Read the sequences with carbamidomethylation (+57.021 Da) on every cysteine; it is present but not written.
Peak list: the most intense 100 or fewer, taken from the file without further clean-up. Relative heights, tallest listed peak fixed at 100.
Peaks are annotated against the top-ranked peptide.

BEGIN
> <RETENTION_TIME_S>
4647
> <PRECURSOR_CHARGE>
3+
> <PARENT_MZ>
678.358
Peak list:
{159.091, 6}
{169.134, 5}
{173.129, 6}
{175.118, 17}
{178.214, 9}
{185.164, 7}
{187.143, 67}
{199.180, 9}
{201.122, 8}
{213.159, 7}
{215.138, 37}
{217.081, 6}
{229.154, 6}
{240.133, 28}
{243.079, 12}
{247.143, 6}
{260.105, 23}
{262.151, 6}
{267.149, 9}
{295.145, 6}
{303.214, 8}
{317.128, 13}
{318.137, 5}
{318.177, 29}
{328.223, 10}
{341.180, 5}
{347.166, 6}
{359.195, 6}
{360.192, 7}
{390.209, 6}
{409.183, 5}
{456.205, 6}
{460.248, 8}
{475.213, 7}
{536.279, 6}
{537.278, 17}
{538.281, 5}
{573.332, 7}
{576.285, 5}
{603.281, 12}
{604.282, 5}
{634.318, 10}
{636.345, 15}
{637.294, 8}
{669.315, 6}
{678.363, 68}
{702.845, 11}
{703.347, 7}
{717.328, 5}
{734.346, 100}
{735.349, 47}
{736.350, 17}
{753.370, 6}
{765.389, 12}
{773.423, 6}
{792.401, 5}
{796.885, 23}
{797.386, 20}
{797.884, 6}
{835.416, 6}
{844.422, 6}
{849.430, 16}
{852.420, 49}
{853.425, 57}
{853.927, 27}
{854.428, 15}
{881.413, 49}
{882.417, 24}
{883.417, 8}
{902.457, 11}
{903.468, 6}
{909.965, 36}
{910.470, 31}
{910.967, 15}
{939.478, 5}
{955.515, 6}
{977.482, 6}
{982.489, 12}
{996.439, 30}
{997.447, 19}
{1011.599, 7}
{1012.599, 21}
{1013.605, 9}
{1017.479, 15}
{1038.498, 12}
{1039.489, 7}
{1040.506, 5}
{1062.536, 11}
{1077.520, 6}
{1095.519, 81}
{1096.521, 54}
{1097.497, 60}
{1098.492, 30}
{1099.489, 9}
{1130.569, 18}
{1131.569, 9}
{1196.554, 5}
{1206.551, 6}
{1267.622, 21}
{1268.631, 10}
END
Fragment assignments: 175.118 -> y1+ +R, 347.166 -> y3+ +GD, 460.248 -> y4+ +L, 573.332 -> y5+ +L, 902.457 -> y8+ +EAE, 1017.479 -> y9+ +D, 1130.569 -> y10+ +L, 1267.622 -> y11+ +H, 634.318 -> y11++, 702.845 -> y12++ +H, 753.370 -> y13++ +T, 796.885 -> y14++ +S, 853.425 -> y15++ +L, 909.965 -> y16++ +I, 215.138 -> b2+ +TL, 328.223 -> b3+ +I, 844.422 -> y15-H2O++, 187.143 -> a2+, 678.363 -> prec+++, 703.347 -> y12++ isotope, 797.386 -> y14++ isotope, 797.884 -> y14++ 2nd isotope, 853.927 -> y15++ isotope, 854.428 -> y15++ 2nd isotope, 903.468 -> y8+ isotope, 910.470 -> y16++ isotope, 910.967 -> y16++ 2nd isotope, 1131.569 -> y10+ isotope, 1268.631 -> y11+ isotope
Candidates:
  TLILSTHHLDEAELLGDR, probability 99%
Formula: C88H145N25O30; Explained intensity: 35%; Bonds covered: 13 of 17; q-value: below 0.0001; Protein match: Phospholipid-transporting ATPase ABCA7 (ABCA7, Q8IZY2); Species: Homo sapiens; Order not shown by the fragments: T1-L2, E11-E13, G16-D17

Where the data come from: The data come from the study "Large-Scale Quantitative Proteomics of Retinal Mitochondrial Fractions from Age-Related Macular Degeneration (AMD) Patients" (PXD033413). Organism(s): Homo sapiens. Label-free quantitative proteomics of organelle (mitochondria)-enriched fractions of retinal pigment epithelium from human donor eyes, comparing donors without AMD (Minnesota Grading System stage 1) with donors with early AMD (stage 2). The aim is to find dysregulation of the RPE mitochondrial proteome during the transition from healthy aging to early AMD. The sample: material: retinal pigment epithelium, organelle-enriched fraction; clinical group: early AMD (Minnesota Grading System stage 2). Digestion protease: trypsin. The mass spectrometer used for acquisition was Orbitrap Fusion Lumos.